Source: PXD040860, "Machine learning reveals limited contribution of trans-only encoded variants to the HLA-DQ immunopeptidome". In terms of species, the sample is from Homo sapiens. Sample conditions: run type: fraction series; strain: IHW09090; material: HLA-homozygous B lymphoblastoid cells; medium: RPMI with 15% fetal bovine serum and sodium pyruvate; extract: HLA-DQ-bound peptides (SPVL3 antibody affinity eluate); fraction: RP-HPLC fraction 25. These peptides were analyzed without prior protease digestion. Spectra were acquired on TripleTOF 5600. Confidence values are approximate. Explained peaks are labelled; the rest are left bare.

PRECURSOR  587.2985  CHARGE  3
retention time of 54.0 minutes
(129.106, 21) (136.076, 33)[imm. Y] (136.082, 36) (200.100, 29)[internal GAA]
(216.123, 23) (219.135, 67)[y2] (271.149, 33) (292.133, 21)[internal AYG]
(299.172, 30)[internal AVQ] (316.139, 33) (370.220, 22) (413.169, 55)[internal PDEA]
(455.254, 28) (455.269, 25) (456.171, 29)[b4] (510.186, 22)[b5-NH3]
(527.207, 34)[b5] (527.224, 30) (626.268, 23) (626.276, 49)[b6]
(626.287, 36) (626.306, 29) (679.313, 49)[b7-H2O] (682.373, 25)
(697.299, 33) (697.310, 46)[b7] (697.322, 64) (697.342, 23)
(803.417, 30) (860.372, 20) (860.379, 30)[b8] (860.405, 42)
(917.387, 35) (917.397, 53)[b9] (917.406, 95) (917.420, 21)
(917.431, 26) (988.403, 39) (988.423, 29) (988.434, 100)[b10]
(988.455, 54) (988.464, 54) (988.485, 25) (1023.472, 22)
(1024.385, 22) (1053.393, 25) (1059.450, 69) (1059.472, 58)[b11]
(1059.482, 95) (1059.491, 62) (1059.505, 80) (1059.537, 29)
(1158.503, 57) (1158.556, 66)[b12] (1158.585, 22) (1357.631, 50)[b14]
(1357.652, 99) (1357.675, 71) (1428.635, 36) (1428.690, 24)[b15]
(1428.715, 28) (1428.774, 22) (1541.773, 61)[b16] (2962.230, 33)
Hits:
1) NPDEAVAYGAAVQAAILS (0.99)
Mods: none
Formula: C77H122N20O27
Calculated mass: 1758.8788 Da
Explained intensity: 34%
Backbone bonds with an ion: 12 of 17
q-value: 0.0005
Protein's organism: Homo sapiens
Neutral mass: 1758.874 Da
Residues the ladder does not order: N1-E4, Q13-A14, L17-S18